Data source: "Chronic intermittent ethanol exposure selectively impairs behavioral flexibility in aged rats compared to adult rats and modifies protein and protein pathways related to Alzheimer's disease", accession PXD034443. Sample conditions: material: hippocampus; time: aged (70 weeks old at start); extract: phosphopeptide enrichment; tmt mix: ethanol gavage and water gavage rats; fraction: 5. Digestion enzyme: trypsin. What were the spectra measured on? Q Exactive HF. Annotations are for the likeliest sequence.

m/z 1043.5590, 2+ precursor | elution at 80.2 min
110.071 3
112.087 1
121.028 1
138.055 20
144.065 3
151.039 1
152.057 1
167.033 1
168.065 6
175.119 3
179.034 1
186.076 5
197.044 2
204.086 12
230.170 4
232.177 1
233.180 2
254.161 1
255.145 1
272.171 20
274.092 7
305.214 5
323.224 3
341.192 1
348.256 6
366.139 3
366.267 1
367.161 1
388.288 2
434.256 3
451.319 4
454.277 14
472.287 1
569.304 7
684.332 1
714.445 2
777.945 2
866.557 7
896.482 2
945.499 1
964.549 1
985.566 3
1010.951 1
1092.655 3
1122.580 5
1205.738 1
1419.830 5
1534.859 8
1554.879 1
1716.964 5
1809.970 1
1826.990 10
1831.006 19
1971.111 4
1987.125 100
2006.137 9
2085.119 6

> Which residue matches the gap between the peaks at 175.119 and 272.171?
The residue mass of proline (P) is 97.053, which matches the gap of 97.052.

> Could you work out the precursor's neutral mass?
Evaluating 2 × (m/z − 1.00728) gives 2085.103 Da.

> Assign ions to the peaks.
* 175.119 = y1+ +R
* 272.171 = y2+ +P
* 434.256 = b1+ +[TMTpro]-E
* 866.557 = b2+ +K[TMTpro]
* 1092.655 = b4+ +PE
* 1205.738 = b5+ +L
* 1419.830 = b7+ +VD
* 1534.859 = b8+ +D
* 254.161 = y2-H2O+
* 255.145 = y2-NH3+
* 341.192 = y3-H3PO4+
* 454.277 = y4-H3PO4+
* 569.304 = y5-H3PO4+
* 684.332 = y6-H3PO4+
* 896.482 = y8-H3PO4+
* 1122.580 = y10-H3PO4+
* 1554.879 = y11-H3PO4+
* 777.945 = y11-H3PO4++
* 1716.964 = b10-H3PO4+
* 112.087 = R-NH3 immonium
* 305.214 = tag ion

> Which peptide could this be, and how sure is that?
[TMTpro]-EK[TMTpro]PELVDDLS[Phospho]PR
Match confidence: 99%

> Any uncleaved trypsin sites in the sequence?
None were missed.